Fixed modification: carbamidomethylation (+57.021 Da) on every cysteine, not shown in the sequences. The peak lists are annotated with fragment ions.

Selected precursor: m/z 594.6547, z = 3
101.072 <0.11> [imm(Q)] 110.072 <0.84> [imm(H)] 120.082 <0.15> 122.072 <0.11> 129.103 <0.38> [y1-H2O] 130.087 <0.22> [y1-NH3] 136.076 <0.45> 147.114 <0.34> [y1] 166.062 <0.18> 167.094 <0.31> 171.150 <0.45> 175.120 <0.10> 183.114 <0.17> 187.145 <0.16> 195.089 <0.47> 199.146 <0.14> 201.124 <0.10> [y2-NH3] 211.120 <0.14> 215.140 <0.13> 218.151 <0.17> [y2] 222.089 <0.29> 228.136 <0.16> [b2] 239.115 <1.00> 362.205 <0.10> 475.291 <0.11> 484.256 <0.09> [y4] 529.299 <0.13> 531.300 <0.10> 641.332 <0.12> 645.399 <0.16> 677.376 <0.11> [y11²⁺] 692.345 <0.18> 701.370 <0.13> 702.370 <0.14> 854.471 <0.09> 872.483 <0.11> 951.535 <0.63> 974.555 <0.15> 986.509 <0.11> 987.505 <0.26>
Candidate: LNNSHLLHQIQHEAK
Conf.: strong, 90%
Calculated monoisotopic mass: 1780.9333 Da | Backbone bonds with an ion: 5 of 14 | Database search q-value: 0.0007 | From protein: Dihydrolipoyl dehydrogenase (LPD1, Q59RQ6) | Residues: 76-90 | Species: Candida albicans

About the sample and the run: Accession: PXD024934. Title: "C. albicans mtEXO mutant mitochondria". Source species: Candida albicans. Conditions of this sample: material: isolated mitochondria; extract: FASP trypsin digest. Proteins were proteolysed with trypsin. Fragmentation by HCD; spectra measured on LTQ Orbitrap Elite.